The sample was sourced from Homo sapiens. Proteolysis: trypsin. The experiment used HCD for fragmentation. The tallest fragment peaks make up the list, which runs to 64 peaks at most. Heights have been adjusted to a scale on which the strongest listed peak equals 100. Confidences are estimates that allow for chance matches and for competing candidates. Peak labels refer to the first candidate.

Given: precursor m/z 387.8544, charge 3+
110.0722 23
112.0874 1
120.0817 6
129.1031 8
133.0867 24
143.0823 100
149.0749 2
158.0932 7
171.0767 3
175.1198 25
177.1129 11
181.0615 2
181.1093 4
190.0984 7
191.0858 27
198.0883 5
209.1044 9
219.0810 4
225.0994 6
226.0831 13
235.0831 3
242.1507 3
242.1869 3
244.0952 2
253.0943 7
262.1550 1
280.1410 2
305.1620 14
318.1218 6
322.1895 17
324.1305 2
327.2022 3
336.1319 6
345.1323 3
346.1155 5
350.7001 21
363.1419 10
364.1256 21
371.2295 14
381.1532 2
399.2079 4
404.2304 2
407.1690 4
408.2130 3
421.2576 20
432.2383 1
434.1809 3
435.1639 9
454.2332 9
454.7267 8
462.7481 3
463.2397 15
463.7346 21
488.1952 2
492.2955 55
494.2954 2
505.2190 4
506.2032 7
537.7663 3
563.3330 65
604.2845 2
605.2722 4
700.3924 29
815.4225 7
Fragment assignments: 175.12: y_1 +R; 322.19: y_2 +F; 421.26: y_3 +V; 492.30: y_4 +A; 563.33: y_5 +A; 700.39: y_6 +H; 350.70: y_6++; 815.42: y_7 +N(+0.98); 408.21: y_7++; 537.77: y_9++ +MQ; 219.08: b_2 +SM; 158.09: y_1-NH3; 305.16: y_2-NH3; 404.23: y_3-NH3; 463.73: y_8-NH3++; 191.09: a_2; 143.08: int AA; 181.11: int HA-CO; 209.10: int HA; 225.10: int N(+0.98)H-CO; 242.15: int AAV; 244.10: int QN(+0.98); 253.09: int N(+0.98)H; 280.14: int HAA; 324.13: int N(+0.98)HA; 381.15: int QN(+0.98)H; 110.07: imm(H); 112.09: imm(R-NH3); 120.08: imm(F)
Proposed sequence: SMQN(+0.98)HAAVFR
Posterior probability: 0.99
Next best: none close
PTMs: deamidation on N4 | Mass error: +1.5 ppm | Explained intensity: 68% | Backbone bonds with an ion: 9 of 9 | Organism: Homo sapiens | Neutral mass: 1160.541 Da | Residues whose order the peaks leave open: none